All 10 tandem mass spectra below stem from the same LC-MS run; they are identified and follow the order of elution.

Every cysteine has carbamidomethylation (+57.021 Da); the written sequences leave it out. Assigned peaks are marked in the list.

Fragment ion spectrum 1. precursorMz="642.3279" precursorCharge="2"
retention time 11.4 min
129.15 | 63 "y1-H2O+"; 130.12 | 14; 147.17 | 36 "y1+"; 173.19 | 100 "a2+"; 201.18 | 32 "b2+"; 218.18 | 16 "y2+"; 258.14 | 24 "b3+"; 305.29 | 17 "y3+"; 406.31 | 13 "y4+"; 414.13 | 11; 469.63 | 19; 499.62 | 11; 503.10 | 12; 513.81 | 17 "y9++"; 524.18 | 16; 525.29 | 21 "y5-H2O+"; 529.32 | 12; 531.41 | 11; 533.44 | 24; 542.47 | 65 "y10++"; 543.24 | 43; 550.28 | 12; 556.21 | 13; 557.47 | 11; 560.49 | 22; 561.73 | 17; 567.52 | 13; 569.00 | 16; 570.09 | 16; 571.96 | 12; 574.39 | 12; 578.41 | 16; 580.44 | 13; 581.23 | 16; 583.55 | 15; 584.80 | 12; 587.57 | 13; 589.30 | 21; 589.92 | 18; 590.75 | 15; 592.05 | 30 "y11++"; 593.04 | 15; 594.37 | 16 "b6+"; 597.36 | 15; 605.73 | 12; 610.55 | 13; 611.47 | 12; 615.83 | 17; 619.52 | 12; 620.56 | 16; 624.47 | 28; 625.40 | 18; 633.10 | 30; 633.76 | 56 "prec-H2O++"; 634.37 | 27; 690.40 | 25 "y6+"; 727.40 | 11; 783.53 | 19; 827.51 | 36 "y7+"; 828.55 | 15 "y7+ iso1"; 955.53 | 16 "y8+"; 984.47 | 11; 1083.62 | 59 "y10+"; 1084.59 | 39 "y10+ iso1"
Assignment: TVGAQHFHTSAK, confident, 99%
Bonds covered: 10 of 11
Taxon: Exaiptasia diaphana
Order not shown by the fragments: F7-H8

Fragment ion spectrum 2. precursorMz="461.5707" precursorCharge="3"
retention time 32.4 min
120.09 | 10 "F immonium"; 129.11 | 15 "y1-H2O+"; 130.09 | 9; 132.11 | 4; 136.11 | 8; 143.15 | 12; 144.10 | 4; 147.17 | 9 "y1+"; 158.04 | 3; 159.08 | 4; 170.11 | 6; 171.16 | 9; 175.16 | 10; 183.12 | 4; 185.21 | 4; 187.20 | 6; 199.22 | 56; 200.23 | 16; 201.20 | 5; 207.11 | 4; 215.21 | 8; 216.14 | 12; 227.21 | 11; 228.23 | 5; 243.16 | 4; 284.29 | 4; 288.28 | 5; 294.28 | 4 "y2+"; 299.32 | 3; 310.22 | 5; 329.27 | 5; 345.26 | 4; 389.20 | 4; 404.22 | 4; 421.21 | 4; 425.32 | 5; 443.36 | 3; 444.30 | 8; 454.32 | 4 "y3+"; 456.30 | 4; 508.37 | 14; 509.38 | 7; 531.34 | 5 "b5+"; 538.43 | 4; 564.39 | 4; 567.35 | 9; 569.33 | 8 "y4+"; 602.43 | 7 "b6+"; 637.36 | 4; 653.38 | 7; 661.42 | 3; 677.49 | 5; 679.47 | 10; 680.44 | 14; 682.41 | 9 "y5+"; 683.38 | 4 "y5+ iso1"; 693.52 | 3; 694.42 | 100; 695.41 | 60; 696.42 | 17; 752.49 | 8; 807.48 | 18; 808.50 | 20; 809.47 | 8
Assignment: KVSSEAVIDCFK, fairly confident, 90%
Bonds covered: 7 of 11
Taxon: Exaiptasia diaphana
Order not shown by the fragments: K1-E5

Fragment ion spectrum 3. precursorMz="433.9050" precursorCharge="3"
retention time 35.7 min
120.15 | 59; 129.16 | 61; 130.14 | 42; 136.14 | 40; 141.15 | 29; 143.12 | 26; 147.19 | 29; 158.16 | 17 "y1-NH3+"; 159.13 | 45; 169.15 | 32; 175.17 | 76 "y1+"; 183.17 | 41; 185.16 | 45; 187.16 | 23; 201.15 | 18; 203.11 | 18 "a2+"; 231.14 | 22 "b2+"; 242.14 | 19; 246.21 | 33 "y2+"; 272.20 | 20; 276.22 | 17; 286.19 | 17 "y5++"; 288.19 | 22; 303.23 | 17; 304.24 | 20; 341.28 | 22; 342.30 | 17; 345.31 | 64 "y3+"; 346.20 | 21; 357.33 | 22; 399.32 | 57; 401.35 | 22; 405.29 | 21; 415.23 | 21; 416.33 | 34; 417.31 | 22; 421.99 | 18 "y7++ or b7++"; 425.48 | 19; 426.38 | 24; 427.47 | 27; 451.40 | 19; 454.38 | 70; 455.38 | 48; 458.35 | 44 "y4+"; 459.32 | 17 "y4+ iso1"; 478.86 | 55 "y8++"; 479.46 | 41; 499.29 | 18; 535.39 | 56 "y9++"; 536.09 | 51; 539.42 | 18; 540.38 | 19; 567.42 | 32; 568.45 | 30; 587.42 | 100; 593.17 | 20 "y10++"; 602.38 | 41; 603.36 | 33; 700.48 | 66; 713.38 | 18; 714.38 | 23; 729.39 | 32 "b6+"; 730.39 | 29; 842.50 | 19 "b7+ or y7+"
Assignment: DDINRDLLVAR, confident, 99%
Bonds covered: 8 of 10
Taxon: Exaiptasia diaphana
Order not shown by the fragments: N4-D6

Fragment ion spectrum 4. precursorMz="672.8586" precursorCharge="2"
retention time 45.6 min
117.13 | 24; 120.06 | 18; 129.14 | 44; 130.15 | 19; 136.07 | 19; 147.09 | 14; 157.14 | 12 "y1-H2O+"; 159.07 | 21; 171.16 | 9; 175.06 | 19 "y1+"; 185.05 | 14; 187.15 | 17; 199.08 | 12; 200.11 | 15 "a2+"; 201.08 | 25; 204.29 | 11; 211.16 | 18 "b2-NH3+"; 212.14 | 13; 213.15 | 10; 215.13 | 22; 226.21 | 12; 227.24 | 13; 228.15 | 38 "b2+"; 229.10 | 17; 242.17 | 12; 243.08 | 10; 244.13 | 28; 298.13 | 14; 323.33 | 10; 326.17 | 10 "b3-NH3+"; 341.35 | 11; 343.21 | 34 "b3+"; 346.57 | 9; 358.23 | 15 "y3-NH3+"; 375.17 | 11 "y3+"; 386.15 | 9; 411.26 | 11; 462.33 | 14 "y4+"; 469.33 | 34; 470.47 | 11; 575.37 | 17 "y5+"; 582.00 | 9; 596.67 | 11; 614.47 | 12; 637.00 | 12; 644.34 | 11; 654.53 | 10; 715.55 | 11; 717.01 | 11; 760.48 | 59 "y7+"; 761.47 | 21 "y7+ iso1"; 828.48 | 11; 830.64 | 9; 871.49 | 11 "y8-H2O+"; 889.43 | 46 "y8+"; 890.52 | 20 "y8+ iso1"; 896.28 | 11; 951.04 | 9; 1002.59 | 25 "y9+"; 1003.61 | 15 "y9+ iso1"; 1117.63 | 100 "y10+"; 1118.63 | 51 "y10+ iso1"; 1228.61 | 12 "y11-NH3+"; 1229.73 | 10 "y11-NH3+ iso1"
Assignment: VQDLEGQLSSLR, confident, 99%
Bonds covered: 8 of 11
Taxon: Exaiptasia diaphana
Order not shown by the fragments: V1-Q2, G6-Q7, S10-L11

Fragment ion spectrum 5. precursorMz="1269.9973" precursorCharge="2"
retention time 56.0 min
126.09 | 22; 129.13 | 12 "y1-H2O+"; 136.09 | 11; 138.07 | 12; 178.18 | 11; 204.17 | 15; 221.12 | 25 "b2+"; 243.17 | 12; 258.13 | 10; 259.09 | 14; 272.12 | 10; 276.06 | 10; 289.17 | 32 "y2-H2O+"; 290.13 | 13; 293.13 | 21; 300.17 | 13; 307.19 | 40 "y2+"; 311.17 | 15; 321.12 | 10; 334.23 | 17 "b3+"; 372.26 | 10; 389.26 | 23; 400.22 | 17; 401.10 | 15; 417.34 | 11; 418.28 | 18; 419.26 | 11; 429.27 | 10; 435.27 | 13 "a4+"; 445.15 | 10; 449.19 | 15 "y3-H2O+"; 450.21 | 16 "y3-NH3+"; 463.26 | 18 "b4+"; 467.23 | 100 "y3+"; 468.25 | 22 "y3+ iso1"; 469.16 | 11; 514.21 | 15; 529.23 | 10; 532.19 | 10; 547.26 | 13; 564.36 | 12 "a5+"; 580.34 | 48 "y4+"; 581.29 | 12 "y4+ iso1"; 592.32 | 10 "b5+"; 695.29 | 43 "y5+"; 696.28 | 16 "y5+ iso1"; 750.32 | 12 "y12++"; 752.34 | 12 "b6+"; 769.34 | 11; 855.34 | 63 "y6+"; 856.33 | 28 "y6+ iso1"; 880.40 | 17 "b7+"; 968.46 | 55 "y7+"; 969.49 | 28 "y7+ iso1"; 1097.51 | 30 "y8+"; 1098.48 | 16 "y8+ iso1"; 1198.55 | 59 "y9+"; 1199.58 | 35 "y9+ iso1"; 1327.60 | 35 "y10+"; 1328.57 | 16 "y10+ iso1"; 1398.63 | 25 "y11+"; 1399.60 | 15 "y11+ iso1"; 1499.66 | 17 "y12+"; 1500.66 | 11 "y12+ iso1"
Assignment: YGLEECQCTAETELCDICCK, confident, 99%
Bonds covered: 17 of 19
Taxon: Exaiptasia diaphana
Order not shown by the fragments: Y1-G2, C19-K20

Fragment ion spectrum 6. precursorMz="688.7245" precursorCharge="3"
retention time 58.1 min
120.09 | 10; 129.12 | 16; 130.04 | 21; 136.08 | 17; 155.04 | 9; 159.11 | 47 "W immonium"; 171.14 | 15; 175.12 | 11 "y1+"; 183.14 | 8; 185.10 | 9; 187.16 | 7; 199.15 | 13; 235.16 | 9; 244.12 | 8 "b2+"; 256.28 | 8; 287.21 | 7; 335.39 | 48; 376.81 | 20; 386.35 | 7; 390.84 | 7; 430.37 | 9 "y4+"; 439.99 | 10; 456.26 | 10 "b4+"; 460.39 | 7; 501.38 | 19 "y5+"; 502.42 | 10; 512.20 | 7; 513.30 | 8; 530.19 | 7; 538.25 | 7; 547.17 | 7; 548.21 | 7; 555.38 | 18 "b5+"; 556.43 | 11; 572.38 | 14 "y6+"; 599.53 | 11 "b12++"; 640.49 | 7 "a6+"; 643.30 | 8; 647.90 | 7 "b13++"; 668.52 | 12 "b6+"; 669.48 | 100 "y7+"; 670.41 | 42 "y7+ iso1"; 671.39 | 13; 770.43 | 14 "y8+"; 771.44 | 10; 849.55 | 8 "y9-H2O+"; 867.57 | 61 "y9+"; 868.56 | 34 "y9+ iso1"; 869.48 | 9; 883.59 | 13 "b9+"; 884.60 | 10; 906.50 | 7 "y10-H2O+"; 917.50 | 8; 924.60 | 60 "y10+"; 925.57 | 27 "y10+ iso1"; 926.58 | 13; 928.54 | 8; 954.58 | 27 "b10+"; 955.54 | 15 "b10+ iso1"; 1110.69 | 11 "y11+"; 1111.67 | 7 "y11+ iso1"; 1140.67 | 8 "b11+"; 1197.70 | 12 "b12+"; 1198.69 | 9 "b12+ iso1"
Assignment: KDVLVITGGAWGPTPAAAALR, confident, 99%
Bonds covered: 14 of 20
Taxon: Exaiptasia diaphana
Order not shown by the fragments: K1-D2, V3-L4, T7-G9, A18-L20

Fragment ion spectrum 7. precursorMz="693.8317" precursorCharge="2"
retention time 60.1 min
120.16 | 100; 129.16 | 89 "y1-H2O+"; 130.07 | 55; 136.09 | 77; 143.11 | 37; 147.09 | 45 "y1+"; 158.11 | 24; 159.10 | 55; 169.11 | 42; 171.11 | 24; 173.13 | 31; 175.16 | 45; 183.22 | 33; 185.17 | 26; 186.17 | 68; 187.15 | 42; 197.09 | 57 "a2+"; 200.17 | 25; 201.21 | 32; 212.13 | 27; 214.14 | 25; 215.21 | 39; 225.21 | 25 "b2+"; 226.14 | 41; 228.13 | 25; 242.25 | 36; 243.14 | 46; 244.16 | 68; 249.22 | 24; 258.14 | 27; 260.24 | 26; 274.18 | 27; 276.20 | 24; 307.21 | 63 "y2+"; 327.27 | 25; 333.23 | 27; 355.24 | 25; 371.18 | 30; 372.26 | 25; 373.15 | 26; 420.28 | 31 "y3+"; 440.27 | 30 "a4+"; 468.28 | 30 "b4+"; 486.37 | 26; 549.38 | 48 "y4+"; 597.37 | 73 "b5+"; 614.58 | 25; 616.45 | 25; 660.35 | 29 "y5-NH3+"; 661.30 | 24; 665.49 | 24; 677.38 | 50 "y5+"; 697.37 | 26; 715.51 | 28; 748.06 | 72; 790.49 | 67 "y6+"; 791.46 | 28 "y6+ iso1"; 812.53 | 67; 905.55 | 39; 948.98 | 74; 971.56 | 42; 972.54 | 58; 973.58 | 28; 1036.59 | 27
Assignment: [-17.0265]-QIENELQEICK, confident, 99%
Bonds covered: 8 of 10
Taxon: Exaiptasia diaphana
Order not shown by the fragments: Q1-I2, E3-N4

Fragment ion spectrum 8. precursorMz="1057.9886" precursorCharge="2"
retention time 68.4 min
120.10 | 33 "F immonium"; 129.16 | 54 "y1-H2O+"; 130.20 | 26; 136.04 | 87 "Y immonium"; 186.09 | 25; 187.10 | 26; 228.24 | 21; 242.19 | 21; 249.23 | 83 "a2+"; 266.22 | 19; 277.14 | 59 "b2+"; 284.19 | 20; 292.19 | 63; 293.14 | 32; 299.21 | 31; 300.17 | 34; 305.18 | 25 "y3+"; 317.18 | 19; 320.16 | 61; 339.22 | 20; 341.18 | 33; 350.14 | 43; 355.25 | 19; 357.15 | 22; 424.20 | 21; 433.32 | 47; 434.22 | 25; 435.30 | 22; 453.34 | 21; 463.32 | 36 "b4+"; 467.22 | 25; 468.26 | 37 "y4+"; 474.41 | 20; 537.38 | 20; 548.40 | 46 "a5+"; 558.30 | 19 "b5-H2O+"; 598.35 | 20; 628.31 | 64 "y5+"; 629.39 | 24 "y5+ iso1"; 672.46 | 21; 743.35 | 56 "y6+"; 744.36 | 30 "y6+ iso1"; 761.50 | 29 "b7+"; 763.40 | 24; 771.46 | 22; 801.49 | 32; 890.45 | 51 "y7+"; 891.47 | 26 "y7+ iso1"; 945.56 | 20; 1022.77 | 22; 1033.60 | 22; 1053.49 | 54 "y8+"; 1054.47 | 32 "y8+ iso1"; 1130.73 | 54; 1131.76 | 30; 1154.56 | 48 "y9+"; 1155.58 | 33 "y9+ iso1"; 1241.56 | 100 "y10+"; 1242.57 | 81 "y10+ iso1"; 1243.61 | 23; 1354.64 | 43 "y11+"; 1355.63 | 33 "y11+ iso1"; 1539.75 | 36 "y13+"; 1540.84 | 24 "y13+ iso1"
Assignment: LYEGLGQLSTYFDCYSAK, confident, 99%
Bonds covered: 12 of 17
Taxon: Exaiptasia diaphana
Order not shown by the fragments: L1-Y2, E3-G4, G6-Q7, S16-K18

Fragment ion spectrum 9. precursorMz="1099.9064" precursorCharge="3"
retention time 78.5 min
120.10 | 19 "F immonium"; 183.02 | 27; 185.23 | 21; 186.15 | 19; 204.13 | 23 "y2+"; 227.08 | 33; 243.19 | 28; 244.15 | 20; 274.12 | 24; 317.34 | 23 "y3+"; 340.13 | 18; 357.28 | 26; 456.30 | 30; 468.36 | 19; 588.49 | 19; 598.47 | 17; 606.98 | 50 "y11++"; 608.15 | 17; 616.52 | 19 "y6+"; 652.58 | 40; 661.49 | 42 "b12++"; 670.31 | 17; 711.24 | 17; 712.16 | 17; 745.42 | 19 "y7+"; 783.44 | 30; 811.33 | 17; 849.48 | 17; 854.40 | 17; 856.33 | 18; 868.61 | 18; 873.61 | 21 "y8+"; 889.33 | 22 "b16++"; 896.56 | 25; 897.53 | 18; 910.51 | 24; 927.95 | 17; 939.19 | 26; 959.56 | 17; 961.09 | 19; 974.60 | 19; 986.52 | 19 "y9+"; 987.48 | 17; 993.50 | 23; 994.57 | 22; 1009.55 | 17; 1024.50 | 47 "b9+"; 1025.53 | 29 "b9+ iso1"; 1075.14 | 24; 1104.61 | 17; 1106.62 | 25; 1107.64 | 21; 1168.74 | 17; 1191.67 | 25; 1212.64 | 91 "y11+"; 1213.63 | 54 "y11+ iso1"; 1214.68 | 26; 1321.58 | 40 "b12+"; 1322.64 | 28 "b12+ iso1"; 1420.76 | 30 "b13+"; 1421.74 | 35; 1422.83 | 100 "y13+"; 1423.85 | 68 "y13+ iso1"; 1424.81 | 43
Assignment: AVFYGFHSDPSLVLENVPLPEIQEGEILGK, fairly confident, 90%
Bonds covered: 12 of 29
Taxon: Exaiptasia diaphana
Order not shown by the fragments: A1-D9, P10-L12, L14-N16, P18-L19, P20-E21, G25-I27, G29-K30

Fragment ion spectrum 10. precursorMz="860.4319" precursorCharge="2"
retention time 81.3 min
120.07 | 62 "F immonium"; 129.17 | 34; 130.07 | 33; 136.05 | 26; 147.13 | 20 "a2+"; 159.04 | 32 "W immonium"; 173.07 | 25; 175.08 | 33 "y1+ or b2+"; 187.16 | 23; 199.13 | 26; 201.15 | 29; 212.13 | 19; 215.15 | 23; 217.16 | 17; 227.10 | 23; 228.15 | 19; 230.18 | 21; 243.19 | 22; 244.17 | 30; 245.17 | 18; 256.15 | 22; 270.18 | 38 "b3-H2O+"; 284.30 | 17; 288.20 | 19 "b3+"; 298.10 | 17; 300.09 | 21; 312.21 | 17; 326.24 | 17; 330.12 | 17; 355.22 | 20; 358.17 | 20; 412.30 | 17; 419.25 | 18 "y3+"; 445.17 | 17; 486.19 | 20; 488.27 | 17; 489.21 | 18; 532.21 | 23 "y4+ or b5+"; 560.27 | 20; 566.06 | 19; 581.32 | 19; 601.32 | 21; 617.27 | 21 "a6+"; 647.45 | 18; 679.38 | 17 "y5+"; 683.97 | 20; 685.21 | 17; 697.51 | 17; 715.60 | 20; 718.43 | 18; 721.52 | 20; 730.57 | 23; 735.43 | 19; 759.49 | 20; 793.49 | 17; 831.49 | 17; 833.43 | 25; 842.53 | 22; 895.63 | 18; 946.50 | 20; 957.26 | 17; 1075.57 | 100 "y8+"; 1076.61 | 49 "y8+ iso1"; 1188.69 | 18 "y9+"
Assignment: SSLEDLPWIFIEDR, confident, 99%
Bonds covered: 5 of 13
Taxon: Exaiptasia diaphana
Order not shown by the fragments: S1-L3, E4-D5, P7-I9, F10-I11, E12-R14

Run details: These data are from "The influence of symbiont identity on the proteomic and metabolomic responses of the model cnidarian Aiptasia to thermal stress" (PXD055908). The sample was sourced from Exaiptasia diaphana. Proteolysis: trypsin. Instrument = Orbitrap Fusion Lumos; fragmentation = HCD. Fragment masses are of low resolution, good to about 0.5 m/z.